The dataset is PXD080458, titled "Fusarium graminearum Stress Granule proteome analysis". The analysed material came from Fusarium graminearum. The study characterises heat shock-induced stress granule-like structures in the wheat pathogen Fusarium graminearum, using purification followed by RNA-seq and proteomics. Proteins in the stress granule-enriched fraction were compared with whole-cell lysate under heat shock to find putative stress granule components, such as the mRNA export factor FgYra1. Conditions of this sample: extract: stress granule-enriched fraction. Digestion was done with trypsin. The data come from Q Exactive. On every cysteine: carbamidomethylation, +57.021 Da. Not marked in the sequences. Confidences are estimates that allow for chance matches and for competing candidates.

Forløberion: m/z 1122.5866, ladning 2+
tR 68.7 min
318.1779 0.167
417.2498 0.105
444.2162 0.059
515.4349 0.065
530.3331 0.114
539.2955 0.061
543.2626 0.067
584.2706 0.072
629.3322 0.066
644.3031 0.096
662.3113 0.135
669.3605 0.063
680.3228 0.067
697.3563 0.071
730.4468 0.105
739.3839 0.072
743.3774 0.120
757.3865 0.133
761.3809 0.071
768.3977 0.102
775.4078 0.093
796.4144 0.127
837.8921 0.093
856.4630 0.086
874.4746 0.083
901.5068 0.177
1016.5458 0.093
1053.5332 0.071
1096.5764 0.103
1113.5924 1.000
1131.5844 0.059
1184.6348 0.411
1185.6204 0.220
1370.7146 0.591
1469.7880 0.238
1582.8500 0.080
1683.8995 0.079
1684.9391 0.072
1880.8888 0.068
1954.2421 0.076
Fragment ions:
318.1779 y3
417.2498 y4
530.3331 y5
543.2626 b6-H2O
584.2706 int. PDGNSL
644.3031 b7-H2O
662.3113 b7
730.4468 y7
757.3865 b8-H2O
775.4078 b8
856.4630 b9-H2O
874.4746 b9
901.5068 y9
1016.5458 y10
1096.5764 y11-NH3
1113.5924 y11
1131.5844 b11
1184.6348 y12
1370.7146 y13
1469.7880 y14
1582.8500 y15
1683.8995 y16
Suggested sequence: GLGDAFTLVWAPDGNSLLVGNK
Conf.: 99%
Calculated mass: 2243.1586 Da; Share of listed intensity explained: 73%; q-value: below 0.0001